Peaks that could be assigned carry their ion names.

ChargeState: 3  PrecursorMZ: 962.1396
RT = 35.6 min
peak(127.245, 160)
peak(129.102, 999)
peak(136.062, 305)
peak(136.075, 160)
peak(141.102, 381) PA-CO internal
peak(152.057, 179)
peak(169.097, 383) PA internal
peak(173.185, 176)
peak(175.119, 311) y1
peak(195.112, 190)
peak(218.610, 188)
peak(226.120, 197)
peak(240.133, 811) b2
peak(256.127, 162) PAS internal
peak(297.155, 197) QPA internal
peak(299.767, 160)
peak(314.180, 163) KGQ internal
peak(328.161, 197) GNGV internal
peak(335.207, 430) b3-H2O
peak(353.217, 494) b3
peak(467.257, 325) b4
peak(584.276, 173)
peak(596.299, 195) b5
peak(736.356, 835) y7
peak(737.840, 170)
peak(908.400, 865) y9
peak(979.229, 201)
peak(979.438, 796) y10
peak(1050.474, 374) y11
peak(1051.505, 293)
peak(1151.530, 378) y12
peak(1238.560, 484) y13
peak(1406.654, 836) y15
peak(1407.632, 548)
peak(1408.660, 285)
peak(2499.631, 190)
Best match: (-17.03)-QKINEGNGVIEKGQPASTAAGDSTSNATR (prob. 90%)
Mods: cyclisation to pyroglutamate on the N-terminus
Precursor error: +0.4 ppm
Matched intensity: 65%
Protein: Uncharacterized protein (ALT_1624, A0AAN4PDE8)
Position in protein: 135-163
Neutral mass: 2883.397 Da
Residues whose order the peaks leave open: Q1-K2, G6-Q14, P15-A16, G21-D22, S23-T28

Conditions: Experimental condition: material: conidial surface peptides (trypsin shaving); medium: potato dextrose agar. The protease used was trypsin. The mass spectrometer was Q Exactive HF.